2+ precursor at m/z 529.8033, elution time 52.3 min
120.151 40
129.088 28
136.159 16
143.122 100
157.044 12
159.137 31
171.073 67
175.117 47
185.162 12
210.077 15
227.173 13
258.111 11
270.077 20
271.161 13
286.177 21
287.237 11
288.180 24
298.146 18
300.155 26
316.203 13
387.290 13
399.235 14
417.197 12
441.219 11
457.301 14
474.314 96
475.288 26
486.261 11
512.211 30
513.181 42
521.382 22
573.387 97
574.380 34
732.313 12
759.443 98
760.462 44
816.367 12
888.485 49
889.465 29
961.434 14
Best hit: GLEWVGR[Deamidated]IK (30%)
Identified fragments: a2 143.122; y6 759.443; y5 573.387; y4 474.314; y7 888.485; y5 iso1 574.380; b3 300.155

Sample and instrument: In terms of species, the sample is from Homo sapiens. Experimental condition: material: cerebrospinal fluid; clinical group: non-pregnant. The peptides come from proteins digested with trypsin. MS/MS on Orbitrap Fusion Lumos, fragmentation by HCD.